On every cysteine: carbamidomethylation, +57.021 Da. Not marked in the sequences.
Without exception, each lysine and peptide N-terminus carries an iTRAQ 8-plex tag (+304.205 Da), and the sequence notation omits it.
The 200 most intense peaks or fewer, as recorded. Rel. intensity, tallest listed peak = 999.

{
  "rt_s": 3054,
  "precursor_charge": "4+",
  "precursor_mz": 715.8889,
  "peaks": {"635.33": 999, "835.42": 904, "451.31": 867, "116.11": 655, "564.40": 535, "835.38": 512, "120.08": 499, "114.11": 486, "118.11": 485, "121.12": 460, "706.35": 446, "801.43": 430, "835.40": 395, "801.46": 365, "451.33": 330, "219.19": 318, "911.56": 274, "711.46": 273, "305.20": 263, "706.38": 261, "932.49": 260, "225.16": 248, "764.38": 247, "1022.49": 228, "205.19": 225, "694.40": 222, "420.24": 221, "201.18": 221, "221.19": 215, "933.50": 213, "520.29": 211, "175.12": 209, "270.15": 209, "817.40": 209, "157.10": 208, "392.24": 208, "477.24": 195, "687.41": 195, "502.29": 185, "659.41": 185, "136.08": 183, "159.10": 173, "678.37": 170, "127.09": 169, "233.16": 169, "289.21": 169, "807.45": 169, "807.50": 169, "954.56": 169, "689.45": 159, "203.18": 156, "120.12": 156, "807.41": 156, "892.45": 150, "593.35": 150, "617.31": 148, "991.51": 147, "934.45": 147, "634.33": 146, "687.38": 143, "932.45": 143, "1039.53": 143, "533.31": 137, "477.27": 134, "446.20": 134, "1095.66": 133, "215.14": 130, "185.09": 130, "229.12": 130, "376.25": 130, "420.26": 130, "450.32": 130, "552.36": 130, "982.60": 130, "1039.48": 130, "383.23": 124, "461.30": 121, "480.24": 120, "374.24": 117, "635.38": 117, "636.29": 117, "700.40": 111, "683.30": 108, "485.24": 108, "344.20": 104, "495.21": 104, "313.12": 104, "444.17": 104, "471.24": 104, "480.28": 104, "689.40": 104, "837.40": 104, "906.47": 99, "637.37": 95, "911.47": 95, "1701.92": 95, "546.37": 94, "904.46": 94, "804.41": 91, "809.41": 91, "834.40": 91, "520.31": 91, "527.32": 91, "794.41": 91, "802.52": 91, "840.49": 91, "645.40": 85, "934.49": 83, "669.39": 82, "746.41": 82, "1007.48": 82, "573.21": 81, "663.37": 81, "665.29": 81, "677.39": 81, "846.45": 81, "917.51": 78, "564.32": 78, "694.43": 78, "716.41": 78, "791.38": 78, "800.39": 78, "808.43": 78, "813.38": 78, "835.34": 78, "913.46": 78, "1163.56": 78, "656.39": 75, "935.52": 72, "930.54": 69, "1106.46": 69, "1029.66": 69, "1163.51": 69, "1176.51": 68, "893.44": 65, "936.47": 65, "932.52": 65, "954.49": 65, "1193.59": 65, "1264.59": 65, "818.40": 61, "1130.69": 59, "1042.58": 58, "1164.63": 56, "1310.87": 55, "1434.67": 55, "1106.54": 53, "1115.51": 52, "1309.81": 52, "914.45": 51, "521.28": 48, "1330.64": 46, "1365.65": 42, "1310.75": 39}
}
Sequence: SQDAEVGDGTTSVTLLAAEFLK
Reliability: 99%
Other contenders: nothing close
Elemental formula: C111[13C]14H206N30[15N]2O43; Explained intensity: 28%; Bonds covered: 18 of 21; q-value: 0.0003; Protein: T-complex protein 1 subunit eta (CCT7, A0ABI7X8I1); Organism: Felis catus
Explained peaks: tag reporter 114.11 | tag reporter 116.11 | tag reporter 118.11 | tag reporter 121.12 | b1 392.24 | y1 451.33 | b2-H2O 502.29 | b2 520.31 | y2 564.40 | b3-H2O 617.31 | b3 635.33 | a4 678.37 | b4 706.38 | y3 711.46 | b5-H2O 817.40 | b5-H2O 13C 818.40 | b5 835.40 | y13-H2O++ 840.49 | y5 911.56 | b6 934.49 | y15++ 935.52 | y6 982.60 | b7 991.51 | y7 1095.66 | b8 1106.54 | b9 1163.56 | b10 1264.59 | y9 1309.81 | b11 1365.65 | b12-H2O 1434.67

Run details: The sample comes from Felis catus. Recorded for this sample: time: 7 days post-infection. Digestion protease: trypsin. Instrument: TripleTOF 5600.